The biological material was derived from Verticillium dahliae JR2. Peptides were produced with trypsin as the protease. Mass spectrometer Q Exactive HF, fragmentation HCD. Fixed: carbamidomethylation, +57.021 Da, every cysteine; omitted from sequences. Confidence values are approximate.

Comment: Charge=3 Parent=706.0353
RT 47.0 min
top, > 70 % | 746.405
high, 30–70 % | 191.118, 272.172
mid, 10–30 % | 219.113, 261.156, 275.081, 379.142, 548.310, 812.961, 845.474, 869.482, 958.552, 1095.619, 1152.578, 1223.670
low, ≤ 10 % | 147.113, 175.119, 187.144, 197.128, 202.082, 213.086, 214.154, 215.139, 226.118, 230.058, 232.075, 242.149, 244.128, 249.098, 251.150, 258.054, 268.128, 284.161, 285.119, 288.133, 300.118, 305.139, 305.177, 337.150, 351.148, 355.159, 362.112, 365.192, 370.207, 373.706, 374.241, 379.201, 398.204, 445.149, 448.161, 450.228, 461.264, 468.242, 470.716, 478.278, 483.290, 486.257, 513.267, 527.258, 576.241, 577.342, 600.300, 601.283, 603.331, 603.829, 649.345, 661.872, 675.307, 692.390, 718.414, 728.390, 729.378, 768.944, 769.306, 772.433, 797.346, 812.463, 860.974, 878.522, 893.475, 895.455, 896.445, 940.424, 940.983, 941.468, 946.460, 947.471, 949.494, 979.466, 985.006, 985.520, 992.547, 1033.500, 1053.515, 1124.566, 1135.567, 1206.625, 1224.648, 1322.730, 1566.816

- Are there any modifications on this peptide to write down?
  No, nothing to report.

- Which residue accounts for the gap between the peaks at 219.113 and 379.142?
  The gap comes to 160.029. The residue that fits is cysteine (C) with carbamidomethylation, residue mass 160.031.

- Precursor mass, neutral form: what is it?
  By the relation M = (m/z − 1.00728) × 3, M is 2115.084 Da.

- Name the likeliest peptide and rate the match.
  FACNSTIVQHLVPTSSLNK
How sure: 99%

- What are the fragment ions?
  147.113 [y1]; 261.156 [y2]; 374.241 [y3]; 461.264 [y4]; 548.310 [y5]; 649.345 [y6]; 746.405 [y7]; 373.706 [y7^2+]; 845.474 [y8]; 958.552 [y9]; 1095.619 [y10]; 1223.670 [y11]; 1322.730 [y12]; 661.872 [y12^2+]; 718.414 [y13^2+]; 768.944 [y14^2+]; 812.463 [y15^2+]; 869.482 [y16^2+]; 949.494 [y17^2+]; 985.006 [y18^2+]; 219.113 [b2]; 379.142 [b3]; 244.128 [y2-17]; 728.390 [y7-18]; 729.378 [y7-17]; 365.192 [y7-17^2+]; 1206.625 [y11-17]; 603.331 [y11-18^2+]; 603.829 [y11-17^2+]; 860.974 [y16-17^2+]; 940.983 [y17-17^2+]; 191.118 [a2]; 351.148 [a3]; 187.144 [int. TI-28]; 197.128 [int. VP]; 202.082 [int. NS]; 215.139 [int. TI]; 232.075 [int. AC]; 251.150 [int. HL]; 275.081 [int. CN]; 362.112 [int. CNS]; 478.278 [int. IVQH]; 486.257 [int. PTSSL]; 600.300 [int. PTSSLN]; 812.961 [y15^2+ M+1]

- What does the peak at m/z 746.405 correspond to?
  At m/z 746.405 the ion is y7, which denotes the last 7 residues (PTSSLNK), charge 1+.

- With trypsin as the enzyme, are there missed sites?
  None were missed.